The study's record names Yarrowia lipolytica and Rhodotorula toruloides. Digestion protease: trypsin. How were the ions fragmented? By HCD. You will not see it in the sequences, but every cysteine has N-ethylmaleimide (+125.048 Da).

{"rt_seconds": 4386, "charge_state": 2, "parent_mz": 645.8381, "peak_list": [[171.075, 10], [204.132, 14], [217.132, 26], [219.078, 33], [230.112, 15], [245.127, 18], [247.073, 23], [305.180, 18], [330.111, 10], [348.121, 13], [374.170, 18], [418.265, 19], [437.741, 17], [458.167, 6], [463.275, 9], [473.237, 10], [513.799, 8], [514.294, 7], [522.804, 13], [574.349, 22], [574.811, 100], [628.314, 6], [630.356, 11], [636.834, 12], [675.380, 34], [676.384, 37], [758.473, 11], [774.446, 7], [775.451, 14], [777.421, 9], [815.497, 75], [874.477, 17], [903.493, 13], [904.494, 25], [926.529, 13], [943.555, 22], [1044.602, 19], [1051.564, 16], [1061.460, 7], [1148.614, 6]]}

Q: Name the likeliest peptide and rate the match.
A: DMTQGLAGVLTGK
Est. probability: 99%

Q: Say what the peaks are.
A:
ion	m/z
y2+	204.132
a2+	219.078
int TQ	230.112
b2+	247.073
y3+	305.180
b3-H2O+	330.111
b3+	348.121
y4+	418.265
b4-H2O+	458.167
y10-H2O++	463.275
y11-H2O++	513.799
y11-NH3++	514.294
y11++	522.804
y6+	574.349
p-H2O++	636.834
y8+	758.473
y9+	815.497
y10-NH3+	926.529
y10+	943.555
y11+	1044.602

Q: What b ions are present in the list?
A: b2 and b3.

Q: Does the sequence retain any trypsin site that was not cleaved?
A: Missed cleavages: none.